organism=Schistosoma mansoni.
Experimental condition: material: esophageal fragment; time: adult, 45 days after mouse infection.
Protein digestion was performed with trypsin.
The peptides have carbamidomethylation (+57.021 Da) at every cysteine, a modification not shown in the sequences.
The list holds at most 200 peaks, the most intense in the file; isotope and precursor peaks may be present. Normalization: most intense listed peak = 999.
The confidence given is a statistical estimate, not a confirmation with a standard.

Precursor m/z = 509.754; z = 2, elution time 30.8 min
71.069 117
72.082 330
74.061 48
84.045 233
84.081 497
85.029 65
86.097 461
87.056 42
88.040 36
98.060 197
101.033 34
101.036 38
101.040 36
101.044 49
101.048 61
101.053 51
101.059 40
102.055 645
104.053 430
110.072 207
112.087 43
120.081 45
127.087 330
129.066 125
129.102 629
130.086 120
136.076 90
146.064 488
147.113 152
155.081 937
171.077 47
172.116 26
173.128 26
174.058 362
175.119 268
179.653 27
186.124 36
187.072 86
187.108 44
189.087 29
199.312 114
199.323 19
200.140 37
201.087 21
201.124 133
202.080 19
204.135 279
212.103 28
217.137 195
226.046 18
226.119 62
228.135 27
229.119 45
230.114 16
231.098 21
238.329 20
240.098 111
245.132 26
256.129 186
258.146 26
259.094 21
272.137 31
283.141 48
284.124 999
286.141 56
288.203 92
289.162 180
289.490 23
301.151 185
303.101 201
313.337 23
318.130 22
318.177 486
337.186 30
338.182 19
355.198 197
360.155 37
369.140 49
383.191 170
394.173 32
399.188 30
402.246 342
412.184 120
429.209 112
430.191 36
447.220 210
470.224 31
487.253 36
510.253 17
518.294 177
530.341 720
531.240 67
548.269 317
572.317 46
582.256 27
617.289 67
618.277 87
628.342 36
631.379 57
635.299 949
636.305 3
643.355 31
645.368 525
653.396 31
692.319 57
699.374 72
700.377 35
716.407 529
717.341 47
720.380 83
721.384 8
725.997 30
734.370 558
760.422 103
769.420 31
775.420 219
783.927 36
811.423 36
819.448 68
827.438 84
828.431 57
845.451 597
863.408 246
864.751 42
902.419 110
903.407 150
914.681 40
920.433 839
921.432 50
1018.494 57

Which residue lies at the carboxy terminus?
Arginine [R].

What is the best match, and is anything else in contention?
(ac)-MEADKLNR (confidence 0.99)

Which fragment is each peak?
y4 at 530.341, E immonium at 102.055, y7 at 845.451, y6 at 716.407, y5 at 645.368, K-NH3 immonium at 84.081, a1 at 146.064, L/I immonium at 86.097, M immonium at 104.053, b1 at 174.058, y3 at 402.246, y1 at 175.119, E-H2O immonium at 84.045, b2 at 303.101, y2 at 289.162, y7-H2O at 827.438, y6-NH3 at 699.374, parent at 1018.494, R-NH3 immonium at 112.087, N immonium at 87.056, D immonium at 88.040, y5-NH3 at 628.342, y6-NH3 M+1 at 700.377, y2-NH3 at 272.137